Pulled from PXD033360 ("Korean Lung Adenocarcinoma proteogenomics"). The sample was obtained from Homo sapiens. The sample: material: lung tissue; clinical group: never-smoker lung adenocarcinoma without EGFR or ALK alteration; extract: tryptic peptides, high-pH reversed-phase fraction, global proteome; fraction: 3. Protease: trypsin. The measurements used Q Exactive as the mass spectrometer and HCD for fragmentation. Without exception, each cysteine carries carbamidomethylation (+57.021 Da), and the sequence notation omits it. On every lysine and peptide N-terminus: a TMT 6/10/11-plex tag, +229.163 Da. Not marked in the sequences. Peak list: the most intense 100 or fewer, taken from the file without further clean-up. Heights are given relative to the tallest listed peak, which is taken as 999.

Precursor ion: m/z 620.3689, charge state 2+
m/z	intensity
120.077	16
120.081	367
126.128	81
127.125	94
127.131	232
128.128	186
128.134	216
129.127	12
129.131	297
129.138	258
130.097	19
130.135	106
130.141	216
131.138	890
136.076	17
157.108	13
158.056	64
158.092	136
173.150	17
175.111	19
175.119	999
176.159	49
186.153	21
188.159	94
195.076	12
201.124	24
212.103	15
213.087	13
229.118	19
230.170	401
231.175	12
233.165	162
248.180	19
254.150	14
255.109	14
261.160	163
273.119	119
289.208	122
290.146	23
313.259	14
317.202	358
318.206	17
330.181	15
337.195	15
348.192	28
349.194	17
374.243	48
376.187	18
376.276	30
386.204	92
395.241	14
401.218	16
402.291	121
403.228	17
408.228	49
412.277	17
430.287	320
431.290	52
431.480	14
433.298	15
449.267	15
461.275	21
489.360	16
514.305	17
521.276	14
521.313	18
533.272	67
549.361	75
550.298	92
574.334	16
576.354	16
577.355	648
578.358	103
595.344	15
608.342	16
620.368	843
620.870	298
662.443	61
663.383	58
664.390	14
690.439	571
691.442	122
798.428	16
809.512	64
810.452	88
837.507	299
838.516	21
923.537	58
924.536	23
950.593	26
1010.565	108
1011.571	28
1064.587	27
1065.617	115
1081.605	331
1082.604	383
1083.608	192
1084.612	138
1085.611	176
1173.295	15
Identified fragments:
* 120.08 = immonium F
* 126.13 = reporter ion
* 127.13 = reporter ion
* 127.13 = reporter ion
* 128.13 = reporter ion
* 128.13 = reporter ion
* 129.13 = reporter ion
* 129.13 = reporter ion
* 129.14 = reporter ion
* 130.14 = reporter ion
* 130.14 = reporter ion
* 131.14 = reporter ion
* 157.11 = y1-H2O
* 158.09 = y1-NH3
* 175.12 = y1
* 201.12 = internal LD-CO
* 229.12 = internal LD
* 230.17 = tag ion
* 231.18 = tag ion 13C
* 233.17 = internal IF-CO
* 261.16 = internal IF
* 273.12 = y2-NH3
* 289.21 = a1
* 290.15 = y2
* 317.20 = b1
* 318.21 = b1 13C
* 374.24 = internal IFL
* 376.19 = internal FLD
* 386.20 = y3-NH3
* 402.29 = a2
* 403.23 = y3
* 408.23 = internal FLF
* 412.28 = b2-H2O
* 430.29 = b2
* 431.29 = b2 13C
* 521.31 = internal IFLF
* 533.27 = y4-NH3
* 549.36 = a3
* 550.30 = y4
* 577.36 = b3
* 578.36 = b3 13C
* 620.37 = precursor++
* 620.87 = precursor++ 13C
* 662.44 = a4
* 663.38 = y5
* 664.39 = y5 13C
* 690.44 = b4
* 691.44 = b4 13C
* 809.51 = a5
* 810.45 = y6
* 837.51 = b5
* 838.52 = b5 13C
* 923.54 = y7
* 924.54 = y7 13C
* 950.59 = b6
* 1065.62 = b7
Peptide call: SIFLFLDR
Assignment confidence: very high, 99%
PTMs: only the fixed ones
Error: +0.5 ppm
Explained intensity: 82%
Bond coverage: 7 of 7
Residues the ladder does not order: none